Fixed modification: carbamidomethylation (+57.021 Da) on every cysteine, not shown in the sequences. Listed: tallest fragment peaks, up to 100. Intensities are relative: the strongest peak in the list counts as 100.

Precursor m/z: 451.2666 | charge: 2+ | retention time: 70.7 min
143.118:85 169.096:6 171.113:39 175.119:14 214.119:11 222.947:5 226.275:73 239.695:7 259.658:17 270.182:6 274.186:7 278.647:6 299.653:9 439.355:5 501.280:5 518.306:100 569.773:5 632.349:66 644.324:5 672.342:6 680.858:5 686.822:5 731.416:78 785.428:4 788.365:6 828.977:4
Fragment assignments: 175.119 (y1 +R) | 274.186 (y2 +V) | 518.306 (y4 +PF) | 259.658 (y4^2+) | 632.349 (y5 +N) | 731.416 (y6 +V) | 171.113 (b2 +GI) | 270.182 (b3 +V) | 501.280 (y4-NH3) | 143.118 (a2) | 214.119 (int VN)
Possible identities:
- GIVNPFVR, 99%
PTMs: none | Elemental formula: C42H68N12O10 | Theoretical neutral mass: 900.5181 Da | Error: +0.6 ppm | Explained intensity: 74% | Cleavages seen: 5 of 7 | Organism: Chlamydomonas reinhardtii | Residues the ladder does not order: G1-I2, P5-F6

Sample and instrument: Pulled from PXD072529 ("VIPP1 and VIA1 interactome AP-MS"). Organisms in this study: Synechocystis sp. PCC 6803 and Chlamydomonas reinhardtii. The study identifies interaction partners of the chloroplast protein VIA1 and the thylakoid remodelling factor VIPP1, using FLAG and anti-VIPP1 co-immunoprecipitation with mass spectrometry in Chlamydomonas reinhardtii under standard and high light, in wild type and via1 backgrounds, with bead-only or untagged controls. A FLAG IP of a tagged VIA1 ortholog in Synechocystis sp. PCC 6803 tests conservation. Experimental condition: extract: co-immunoprecipitation eluate, in-gel trypsin digest. Enzyme: trypsin. The fragments were produced by HCD.